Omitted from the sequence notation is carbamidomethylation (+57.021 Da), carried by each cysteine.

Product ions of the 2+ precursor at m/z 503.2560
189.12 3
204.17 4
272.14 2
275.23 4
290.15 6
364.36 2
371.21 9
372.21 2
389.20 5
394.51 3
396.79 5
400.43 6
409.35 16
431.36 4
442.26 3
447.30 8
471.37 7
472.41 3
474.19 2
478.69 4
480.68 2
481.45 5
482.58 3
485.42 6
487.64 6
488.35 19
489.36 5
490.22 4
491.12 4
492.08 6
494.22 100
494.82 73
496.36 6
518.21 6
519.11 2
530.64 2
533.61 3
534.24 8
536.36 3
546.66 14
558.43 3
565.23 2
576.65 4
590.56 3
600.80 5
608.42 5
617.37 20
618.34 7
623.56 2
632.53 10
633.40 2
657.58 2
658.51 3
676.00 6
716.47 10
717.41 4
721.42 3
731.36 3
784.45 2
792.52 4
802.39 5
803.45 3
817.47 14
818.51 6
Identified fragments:
* 204.17 = y2
* 275.23 = y3
* 431.36 = y5
* 488.35 = y6
* 617.37 = y7
* 716.47 = y8
* 817.47 = y9
* 409.35 = y9++
* 189.12 = b2
* 290.15 = b3
* 389.20 = b4
* 518.21 = b5
* 731.36 = b8
* 802.39 = b9
* 272.14 = b3-H2O
* 371.21 = b4-H2O
* 784.45 = b9-H2O
* 494.22 = precursor-H2O++
* 489.36 = y6 13C
* 519.11 = b5 13C
* 618.34 = y7 13C
* 717.41 = y8 13C
* 803.45 = b9 13C
* 818.51 = y9 13C
Peptide candidates:
1. GMTVEGGVAGK - almost certain, 99%
PTMs: none | Share of listed intensity explained: 51% | Bond coverage: 7 of 10 | From protein: eIF5Bbm (EIF5Bbp, D5LAU2) | Species: Chlamydomonas reinhardtii | Residues the ladder does not order: G1-M2, G7-V8, G10-K11

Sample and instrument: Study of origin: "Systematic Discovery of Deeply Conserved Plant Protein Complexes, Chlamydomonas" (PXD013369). Organism of origin: Chlamydomonas reinhardtii. Sample conditions: run type: fraction series; strain: UTEX 2337 (cell wall-less); material: whole cells; extract: nuclear extract (CelLytic PN kit); method: size exclusion fractionation (BioSep-SEC-s4000), Orbitrap Fusion; fraction: 27. Digestion protease: trypsin. Fragment tolerance: 0.5 m/z.